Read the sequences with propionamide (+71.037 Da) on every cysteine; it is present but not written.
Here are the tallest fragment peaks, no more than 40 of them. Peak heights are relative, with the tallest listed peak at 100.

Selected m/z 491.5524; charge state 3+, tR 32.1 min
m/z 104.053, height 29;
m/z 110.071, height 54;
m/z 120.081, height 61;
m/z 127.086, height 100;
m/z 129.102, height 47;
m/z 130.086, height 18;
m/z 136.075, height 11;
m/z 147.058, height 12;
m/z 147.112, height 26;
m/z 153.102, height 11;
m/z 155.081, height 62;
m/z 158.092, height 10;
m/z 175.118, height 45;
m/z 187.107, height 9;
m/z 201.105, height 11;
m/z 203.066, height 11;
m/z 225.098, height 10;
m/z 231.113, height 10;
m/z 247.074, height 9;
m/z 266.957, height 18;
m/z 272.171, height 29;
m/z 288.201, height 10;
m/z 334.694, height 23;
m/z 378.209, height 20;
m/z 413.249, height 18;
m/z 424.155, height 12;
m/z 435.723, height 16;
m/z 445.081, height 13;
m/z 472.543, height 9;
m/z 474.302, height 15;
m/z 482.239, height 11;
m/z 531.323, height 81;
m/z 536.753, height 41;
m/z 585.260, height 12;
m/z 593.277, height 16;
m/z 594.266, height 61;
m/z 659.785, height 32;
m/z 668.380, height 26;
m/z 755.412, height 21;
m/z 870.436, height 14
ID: GPMDSDDSHGSVLR
Probability correct: 99%
Other contenders: none close
Mods: none
Bonds covered: 11 of 13
Source protein: ATP-dependent (S)-NAD(P)H-hydrate dehydratase (NAXD, Q8IW45)
Position in protein: 220-233
Taxon: Homo sapiens
Ion assignments:
- 127.086: a2
- 531.323: y5
- 155.081: b2
- 594.266: y11++
- 110.071: imm H
- 175.118: y1
- 536.753: y10++
- 659.785: y12++
- 104.053: imm M
- 668.380: y6
- 334.694: y6++
- 755.412: y7
- 378.209: y7++
- 435.723: y8++
- 474.302: y4
- 870.436: y8
- 585.260: y11-H2O++
- 203.066: int(DS)
- 225.098: int(SH)
- 158.092: y1-NH3
- 288.201: y2
- 187.107: int(SV)
- 472.543: y13+++
- 247.074: int(MD)

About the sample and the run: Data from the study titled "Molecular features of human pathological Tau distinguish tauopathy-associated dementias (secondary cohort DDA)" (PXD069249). Biological source: Homo sapiens. Experimental condition: material: brain tissue, Brodmann area 39; extract: sarkosyl-insoluble fraction; clinical group: corticobasal degeneration. Proteolysis was carried out with trypsin. For these measurements the instrument was Q Exactive HF and fragmentation was done by HCD.